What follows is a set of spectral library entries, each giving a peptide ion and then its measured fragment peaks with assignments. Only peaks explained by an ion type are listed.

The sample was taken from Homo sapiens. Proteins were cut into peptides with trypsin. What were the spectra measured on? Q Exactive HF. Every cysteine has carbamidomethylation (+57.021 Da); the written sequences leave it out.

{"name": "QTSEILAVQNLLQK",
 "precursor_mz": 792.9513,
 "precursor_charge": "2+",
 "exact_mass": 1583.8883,
 "masses": [129.102,130.087,147.113,199.072,202.119,212.103,213.087,217.082,228.135,230.114,258.147,275.172,330.166,388.256,428.179,429.162,446.189,541.262,542.249,615.383,725.385,743.444,842.511,913.548,1026.634,1355.788],
 "heights": [483,244,427,364,260,361,190,385,184,406,283,242,181,254,399,513,306,217,320,280,229,387,548,1000,943,290],
 "ann": ["y1-H2O+","y1-NH3+","y1+","SE-H2O internal","a2+","b2-H2O+","b2-NH3+","SE internal","VQ internal","b2+","y2-NH3+","y2+","SEI internal","y3+","b4-H2O+","b4-NH3+","b4+","b5-H2O+","b5-NH3+","y5+","b7-H2O+","y6+","y7+","y8+","y9+","y12+"]}
Confidence: 0.99

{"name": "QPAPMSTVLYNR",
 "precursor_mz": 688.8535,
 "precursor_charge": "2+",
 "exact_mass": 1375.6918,
 "masses": [112.087,136.076,158.092,173.129,175.119,201.123,208.108,226.119,297.156,377.182,664.375,679.851,765.423,852.458,983.495,1080.552,1151.590],
 "heights": [146,419,173,269,1000,300,539,190,193,205,144,842,203,605,273,534,454],
 "ann": ["imm. R-NH3","imm. Y","y1-NH3+","TV-CO internal","y1+","TV internal","b2-H2O+","b2+","b3+","b4-NH3+","y5+","p-H2O++","y6+","y7+","y8+","y9+","y10+"]}
Confidence: 0.99

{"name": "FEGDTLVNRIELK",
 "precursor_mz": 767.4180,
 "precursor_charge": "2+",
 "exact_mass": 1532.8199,
 "masses": [120.081,129.102,130.086,147.113,249.124,260.197,277.119,371.231,449.167,543.340,620.847,629.364,693.884,772.470,871.539,984.624,1032.515,1085.672,1200.698,1239.712,1240.693,1246.644,1257.719,1274.640,1386.765,1387.734],
 "heights": [1000,475,229,453,777,359,411,81,125,146,106,222,161,321,466,280,112,356,122,90,112,110,815,466,111,193],
 "ann": ["imm. F","y1-H2O+","y1-NH3+","y1+","a2+","y2+","b2+","y3-H2O+","b4+","y9++","y11-NH3++","y11++","y12++","y6+","y7+","y8+","b9+","y9+","y10+","y11-H2O+","y11-NH3+","a11+","y11+","b11+","y12+","b12+"]}
Confidence: 0.99

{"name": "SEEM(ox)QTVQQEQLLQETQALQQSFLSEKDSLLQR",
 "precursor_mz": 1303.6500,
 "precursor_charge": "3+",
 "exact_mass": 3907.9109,
 "masses": [175.119,217.082,276.102,277.085,346.125,493.160,616.379,621.219,704.256,722.264,731.407,803.324,821.334,839.943,859.501,896.490,932.005,988.543,1046.559,1075.577,1111.086,1166.599,1175.113,1188.672,1231.654,1288.201,1335.731,1343.715,1352.231,1416.753,1422.762,1472.267,1480.775,1535.796,1536.294,1544.802,1550.817,1594.331,1644.856,1678.885],
 "heights": [560,384,377,350,462,512,842,314,488,442,427,538,324,331,420,354,414,345,452,932,414,390,621,445,676,447,372,300,394,607,633,499,578,309,1000,855,449,466,358,426],
 "ann": ["y1+","b2+","M(ox)Q internal","EM(ox) internal","b3+","b4+","y5+","b5+","b6-H2O+","b6+","y6+","b7-H2O+","b7+","y14++","y7+","y15++","y16++","y8+","y18++","y9+","y19++","y20-NH3++","y20++","y10+","y21++","y22++","y11+","y23-NH3++","y23++","y24++","y12+","y25-NH3++","y25++","y26-H2O++","y26-NH3++","y26++","y13+","y27++","y28++","y14+"]}
Confidence: 0.99